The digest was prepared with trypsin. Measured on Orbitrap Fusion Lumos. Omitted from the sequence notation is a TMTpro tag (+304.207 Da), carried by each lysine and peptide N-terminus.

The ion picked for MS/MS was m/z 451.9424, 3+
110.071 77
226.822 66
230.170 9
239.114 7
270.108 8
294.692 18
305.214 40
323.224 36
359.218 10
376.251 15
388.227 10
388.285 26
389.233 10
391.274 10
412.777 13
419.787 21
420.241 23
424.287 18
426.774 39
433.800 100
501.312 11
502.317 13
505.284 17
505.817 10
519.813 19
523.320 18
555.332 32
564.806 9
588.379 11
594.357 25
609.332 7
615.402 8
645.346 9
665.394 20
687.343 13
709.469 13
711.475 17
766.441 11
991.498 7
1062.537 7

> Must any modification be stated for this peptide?
The answer is no.

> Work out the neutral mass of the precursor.
Using (m/z − 1.00728) × 3, the mass is 1352.805 Da.

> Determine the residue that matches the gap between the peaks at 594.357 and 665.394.
That is a gap of 71.037, so it matches alanine (A) (residue mass 71.037).

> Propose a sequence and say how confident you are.
1. AFAATHK	95%

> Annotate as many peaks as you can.
110.071 imm(H), 294.692 y2^2, 305.214 whole tag, 376.251 b1, 523.320 b2, 588.379 y2, 594.357 b3, 665.394 b4, 766.441 b5

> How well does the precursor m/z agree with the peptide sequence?
We calculate m/z 451.9427, so the error is -0.6 ppm.

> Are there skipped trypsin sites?
It has none.

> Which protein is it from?
HPt domain-containing protein (Bd2662, Q6MJV6), residues 70 to 76.

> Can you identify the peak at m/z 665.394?
You are looking at b4 at m/z 665.394, which corresponds to the first 4 residues (AFAA), charge 1+.